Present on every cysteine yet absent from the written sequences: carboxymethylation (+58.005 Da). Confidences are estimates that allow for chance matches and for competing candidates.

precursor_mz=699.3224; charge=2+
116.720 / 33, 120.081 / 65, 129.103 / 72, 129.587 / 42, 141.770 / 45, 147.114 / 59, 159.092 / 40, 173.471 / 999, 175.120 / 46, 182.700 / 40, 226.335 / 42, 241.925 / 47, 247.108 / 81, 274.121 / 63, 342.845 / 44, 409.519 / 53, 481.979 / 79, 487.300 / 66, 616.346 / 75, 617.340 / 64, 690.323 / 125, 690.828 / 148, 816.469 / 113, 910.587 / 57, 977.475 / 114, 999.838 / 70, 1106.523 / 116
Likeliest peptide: QYECSLEQALR
Assignment confidence: secure, 99%
Modifications: only the fixed ones
Formula: C58H92N16O22S
Theoretical neutral mass: 1396.6293 Da
Species: Homo sapiens
Precursor neutral mass: 1396.630 Da
Order not fixed by the main ion series: Q1-Y2, S5-L6, Q8-L10
Matched peaks: 175.120 (y1) | 274.121 (b2-18) | 487.300 (y4) | 616.346 (y5) | 690.323 (precursor-18^2+) | 690.828 (precursor-18^2+ iso1) | 816.469 (y7) | 977.475 (y8) | 1106.523 (y9)

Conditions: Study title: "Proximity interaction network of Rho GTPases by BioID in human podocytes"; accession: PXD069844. This one is from Homo sapiens. The sample: material: immortalized podocytes, streptavidin pulldown; treatment: BioID bait Rac1; genotype: wild type. Cleavage enzyme: trypsin. The experiment used Orbitrap Fusion as its mass spectrometer.